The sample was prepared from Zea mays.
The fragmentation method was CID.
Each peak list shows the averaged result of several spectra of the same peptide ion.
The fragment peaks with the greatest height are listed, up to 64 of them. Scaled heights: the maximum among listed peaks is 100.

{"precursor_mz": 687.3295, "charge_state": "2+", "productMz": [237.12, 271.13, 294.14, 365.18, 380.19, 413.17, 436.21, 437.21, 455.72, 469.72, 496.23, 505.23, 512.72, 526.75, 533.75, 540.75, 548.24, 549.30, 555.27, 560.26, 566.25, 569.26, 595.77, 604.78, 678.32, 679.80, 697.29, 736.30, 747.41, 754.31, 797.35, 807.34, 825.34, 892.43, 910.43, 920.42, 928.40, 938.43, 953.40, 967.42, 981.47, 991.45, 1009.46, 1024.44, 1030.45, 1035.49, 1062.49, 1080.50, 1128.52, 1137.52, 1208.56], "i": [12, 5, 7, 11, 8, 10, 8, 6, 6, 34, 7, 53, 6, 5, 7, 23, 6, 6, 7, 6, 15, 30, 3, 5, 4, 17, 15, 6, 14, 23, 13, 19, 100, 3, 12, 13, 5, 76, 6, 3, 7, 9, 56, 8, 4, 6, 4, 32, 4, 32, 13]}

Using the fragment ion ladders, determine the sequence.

A precursor at m/z 687.3295 with charge 2+ means a neutral mass of 1372.644 Da.

y ladder from the C-terminus, baseline water + proton = 19.018:
y2 237.12: +218.10 = a mass that would fit A + F
y3 294.14: +57.02 = G
y4 365.18: +71.04 = A
y5 436.21: +71.03 = A
y6 549.30: +113.09 = L/I
The last y ion falls 824.35 short of MH+, which corresponds to a stretch that the mass alone does not identify

b ions read from the N-terminal end; the starting point is a proton (1.007):
b 380.19: +379.18 = a stretch that the mass alone does not identify
b 437.21: +57.02 = G
b 566.25: +129.04 = E
b 697.29: +131.04 = M
b 754.31: +57.02 = G
b 825.34: +71.03 = A
b 938.43: +113.09 = L/I
b 1009.46: +71.03 = A
b 1080.50: +71.04 = A
b 1137.52: +57.02 = G
b 1208.56: +71.04 = A
From the final b ion to the whole peptide (MH+ minus water): 147.08 = F

That gives [gap 379.18]GEMGALAAGAF; these steps do not settle the rest. Any L could be I.

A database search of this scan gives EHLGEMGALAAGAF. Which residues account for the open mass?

The gap of 379.18 is EHL, calculated 379.186.
Total: 1372.645 Da calculated, 1372.644 Da from the precursor.

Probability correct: 99%
Matched peaks: b8 825.34; b9 938.43; b10 1009.46; b10²⁺ 505.23; b9²⁺ 469.72; b12 1137.52; b11 1080.50; b12²⁺ 569.26; b7 754.31; b11²⁺ 540.75; b8-H2O 807.34; b6 697.29; b5 566.25; b9-H2O 920.42; b13 1208.56; a8 797.35; y2 237.12; a9 910.43; y4 365.18; b8²⁺ 413.17; b10-H2O 991.45; b3 380.19; y5 436.21; b10-H2O²⁺ 496.23; y3 294.14; a10 981.47; b7-H2O 736.30; b5-H2O 548.24; b12-H2O²⁺ 560.26; b4 437.21; y6 549.30; AAGA internal 271.13; b13²⁺ 604.78; b11-H2O 1062.49; precursor-H2O²⁺ 678.32; b13-H2O²⁺ 595.77